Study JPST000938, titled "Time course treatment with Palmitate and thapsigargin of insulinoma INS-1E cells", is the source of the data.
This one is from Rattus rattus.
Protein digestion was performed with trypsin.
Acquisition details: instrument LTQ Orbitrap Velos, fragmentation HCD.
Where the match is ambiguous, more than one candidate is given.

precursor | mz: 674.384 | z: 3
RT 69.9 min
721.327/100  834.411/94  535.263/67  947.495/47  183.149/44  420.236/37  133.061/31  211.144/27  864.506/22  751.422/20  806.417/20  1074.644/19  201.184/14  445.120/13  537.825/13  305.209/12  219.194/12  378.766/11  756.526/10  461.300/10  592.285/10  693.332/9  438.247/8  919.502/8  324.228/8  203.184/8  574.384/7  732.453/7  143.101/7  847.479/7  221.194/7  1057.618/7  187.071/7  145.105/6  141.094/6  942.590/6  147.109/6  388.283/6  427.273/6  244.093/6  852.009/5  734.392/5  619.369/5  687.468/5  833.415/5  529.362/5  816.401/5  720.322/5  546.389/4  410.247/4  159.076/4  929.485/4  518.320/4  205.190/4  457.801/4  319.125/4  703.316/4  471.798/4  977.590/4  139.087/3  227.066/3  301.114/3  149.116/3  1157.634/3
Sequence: [iTRAQ8plex]-DN[Deamidated]GELLPILK[iTRAQ8plex]GEN
Certainty: 99%
Molecular formula: C75[13C]14H149N21[15N]2O29 | Monoisotopic mass: 2020.1302 Da | Intensity explained: 80% | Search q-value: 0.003 | Order not fixed by the main ion series: G11-E12
Peak labels:
721.327/100 [b4]  834.411/94 [b5]  535.263/67 [b2]  947.495/47 [b6]  183.149/44 [int(LP-CO)]  420.236/37 [b1]  133.061/31 [y1]  211.144/27 [int(LP)]  864.506/22 [y5]  751.422/20 [y4]  806.417/20 [a5]  1074.644/19 [y7]  201.184/14 [?]  445.120/13 [?]  537.825/13 [y7++]  305.209/12 [intact tag]  219.194/12 [?]  378.766/11 [?]  756.526/10 [int(PILK[iTRAQ8plex])]  461.300/10 [?]  592.285/10 [b3]  693.332/9 [a4]  438.247/8 [?]  919.502/8 [a6]  324.228/8 [int(LLP)]  203.184/8 [?]  574.384/7 [?]  732.453/7 [int(LK[iTRAQ8plex]GE)]  143.101/7 [?]  847.479/7 [y5-NH3]  221.194/7 [?]  1057.618/7 [y7-NH3]  187.071/7 [int(GE)]  145.105/6 [?]  141.094/6 [?]  942.590/6 [int(PILK[iTRAQ8plex]GE)]  147.109/6 [?]  388.283/6 [?]  427.273/6 [?]  244.093/6 [y2-H2O]  852.009/5 [b10++]  734.392/5 [y4-NH3]  619.369/5 [int(K[iTRAQ8plex]GE)]  687.468/5 [?]  833.415/5 [?]  529.362/5 [?]  816.401/5 [b5-H2O]  720.322/5 [?]  546.389/4 [int(LK[iTRAQ8plex])]  410.247/4 [?]  159.076/4 [int(GE-CO)]  929.485/4 [b6-H2O]  518.320/4 [?]  205.190/4 [?]  457.801/4 [?]  319.125/4 [y3]  703.316/4 [b4-H2O]  471.798/4 [?]  977.590/4 [y6]  139.087/3 [?]  227.066/3 [?]  301.114/3 [y3-H2O]  149.116/3 [?]  1157.634/3 [b8]